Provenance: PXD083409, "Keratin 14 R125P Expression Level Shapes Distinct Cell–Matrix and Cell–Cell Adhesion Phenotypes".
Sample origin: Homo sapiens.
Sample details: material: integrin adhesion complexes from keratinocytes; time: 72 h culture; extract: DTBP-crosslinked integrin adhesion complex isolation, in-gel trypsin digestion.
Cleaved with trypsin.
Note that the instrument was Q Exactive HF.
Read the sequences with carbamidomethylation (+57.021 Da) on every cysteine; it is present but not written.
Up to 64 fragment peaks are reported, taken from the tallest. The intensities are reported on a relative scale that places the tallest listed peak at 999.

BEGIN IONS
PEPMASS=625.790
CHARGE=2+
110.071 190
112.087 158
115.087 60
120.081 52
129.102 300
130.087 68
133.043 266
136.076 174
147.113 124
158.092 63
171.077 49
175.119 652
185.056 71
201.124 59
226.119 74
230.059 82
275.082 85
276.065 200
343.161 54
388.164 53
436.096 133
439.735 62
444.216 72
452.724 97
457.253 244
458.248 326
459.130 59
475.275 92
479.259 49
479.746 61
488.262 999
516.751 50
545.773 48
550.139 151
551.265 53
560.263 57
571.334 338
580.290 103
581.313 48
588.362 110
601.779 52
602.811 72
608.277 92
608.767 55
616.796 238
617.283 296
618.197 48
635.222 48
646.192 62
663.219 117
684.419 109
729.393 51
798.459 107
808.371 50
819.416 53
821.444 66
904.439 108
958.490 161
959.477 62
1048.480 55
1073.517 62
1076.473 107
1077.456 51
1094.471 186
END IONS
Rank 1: CDCNILGSRR
ID confidence: confident, 99%
Modifications: only the fixed ones | Formula: C47H83N19O17S2 | Calculated monoisotopic mass: 1249.5656 Da | Bonds covered: 7 of 9 | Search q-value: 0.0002 | Stretches of unproven order: G7-R9
Peak annotations: 112.09 imm. R-NH3, 133.04 a1, 158.09 y1-NH3, 175.12 y1, 275.08 int(CN), 276.07 b2, 388.16 int(CNI), 436.10 b3, 458.25 y4-NH3, 475.28 y4, 479.26 y8-H2O 2+, 479.75 y8-NH3 2+, 488.26 y8 2+, 545.77 y9 2+, 550.14 b4, 571.33 y5-NH3, 588.36 y5, 617.28 precursor-NH3 2+, 646.19 b5-NH3, 663.22 b5, 684.42 y6-NH3, 798.46 y7-NH3, 958.49 y8-NH3, 1073.52 y9-NH3